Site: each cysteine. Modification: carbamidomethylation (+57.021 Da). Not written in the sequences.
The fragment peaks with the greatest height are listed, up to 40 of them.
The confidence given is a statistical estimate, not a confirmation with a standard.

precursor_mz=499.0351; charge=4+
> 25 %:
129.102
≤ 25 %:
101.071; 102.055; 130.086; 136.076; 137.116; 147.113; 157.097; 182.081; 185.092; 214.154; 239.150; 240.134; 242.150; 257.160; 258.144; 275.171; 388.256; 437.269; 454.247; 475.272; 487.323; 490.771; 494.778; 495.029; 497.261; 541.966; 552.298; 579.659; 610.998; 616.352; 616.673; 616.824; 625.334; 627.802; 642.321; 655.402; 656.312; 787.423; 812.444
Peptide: KQLAEKREHEKEVLQK
Match probability: 0.99
Other contenders: none in contention
Chemical formula: C86H149N27O27
Error: -0.2 ppm
Intensity explained: 66%
Bond coverage: 8 of 15
Organism: Homo sapiens
Residues whose order the peaks leave open: K1-Q2, A4-E5, K6-E10, K11-E12
Peak labels:
147.113 → y1
275.171 → y2
388.256 → y3
487.323 → y4
475.272 → y11(3+)
812.444 → y13(2+)
541.966 → y13(3+)
579.659 → y14(3+)
257.160 → b2
625.334 → b10(2+)
129.102 → y1-H2O
130.086 → y1-NH3
258.144 → y2-NH3
239.150 → b2-H2O
240.134 → b2-NH3
552.298 → b9-NH3(2+)
616.824 → b10-NH3(2+)
494.778 → parent-NH3(4+)
214.154 → internal QL-CO
242.150 → internal QL
101.071 → imm(Q)
102.055 → imm(E)
495.029 → parent-NH3(4+) M+1

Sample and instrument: Organism: Homo sapiens. Experimental condition: strain: MCF-7; material: cell lysate; method: SILAC, Q Exactive; silac pair: MCF-7 vs MCF-7 control. Ions fragmented via HCD.